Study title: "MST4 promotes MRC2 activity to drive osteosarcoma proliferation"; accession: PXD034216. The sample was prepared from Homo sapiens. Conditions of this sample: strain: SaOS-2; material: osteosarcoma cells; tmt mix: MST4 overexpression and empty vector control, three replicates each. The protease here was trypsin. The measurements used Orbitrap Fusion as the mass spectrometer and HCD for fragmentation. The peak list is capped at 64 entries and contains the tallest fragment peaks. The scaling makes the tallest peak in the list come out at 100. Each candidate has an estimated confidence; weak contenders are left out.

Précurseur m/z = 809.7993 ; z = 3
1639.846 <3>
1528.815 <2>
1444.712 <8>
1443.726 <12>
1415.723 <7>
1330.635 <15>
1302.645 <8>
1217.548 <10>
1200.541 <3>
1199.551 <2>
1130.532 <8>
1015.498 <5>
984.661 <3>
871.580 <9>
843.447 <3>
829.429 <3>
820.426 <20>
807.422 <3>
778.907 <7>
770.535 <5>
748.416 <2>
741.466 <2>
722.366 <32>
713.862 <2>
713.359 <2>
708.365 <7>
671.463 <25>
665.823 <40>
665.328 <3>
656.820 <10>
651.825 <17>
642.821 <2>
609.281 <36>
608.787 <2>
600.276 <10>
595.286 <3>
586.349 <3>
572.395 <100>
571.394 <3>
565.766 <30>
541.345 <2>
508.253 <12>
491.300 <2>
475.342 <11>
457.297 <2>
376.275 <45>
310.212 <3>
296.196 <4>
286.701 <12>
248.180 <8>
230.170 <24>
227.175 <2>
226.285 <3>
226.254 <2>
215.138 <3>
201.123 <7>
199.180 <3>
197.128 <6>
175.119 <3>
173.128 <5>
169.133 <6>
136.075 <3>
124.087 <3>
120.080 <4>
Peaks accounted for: y1+ +K(tmt) at 376.275, y2+ +V at 475.342, y3+ +P at 572.395, y3++ at 286.701, y4+ +V at 671.463, y5+ +V at 770.535, y6+ +T at 871.580, y7+ +I at 984.661, b3+ +(tmt)-RAE at 586.349, b5+ +QE at 843.447, b7+ +GD at 1015.498, b7++ at 508.253, b8+ +D at 1130.532, b8++ at 565.766, b9+ +S at 1217.548, b9++ at 609.281, b10+ +L at 1330.635, b10++ at 665.823, b11+ +L at 1443.726, b11++ at 722.366, b12++ +I at 778.907, b13++ +T at 829.429, b9-H2O+ at 1199.551, b9-H2O++ at 600.276, b10-H2O++ at 656.820, b11-H2O++ at 713.359, b13-H2O+ at 1639.846, b13-H2O++ at 820.426, a10+ at 1302.645, a11+ at 1415.723, int(VP-CO) at 169.133, int(SL-CO) at 173.128, int(VP) at 197.128, int(LL-CO) at 199.180, int(SL) at 201.123, int(IT) at 215.138, int(LL) at 227.175, int(VVP) at 296.196, whole tag at 230.170, b11-H2O++ isotope at 713.862
Peptide: (tmt)-RAEQEGDDSLLITVVPVK(tmt) - 0.99
Mods: a TMT 6/10/11-plex tag on the N-terminus and a TMT 6/10/11-plex tag on K18 | Mass error: -1.1 ppm | Intensity explained: 86% | Cleavages seen: 13 of 17 | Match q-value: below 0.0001 | Protein's organism: Homo sapiens | Measured neutral mass: 2426.376 Da | Residues whose order the peaks leave open: R1-E3, Q4-E5, G6-D7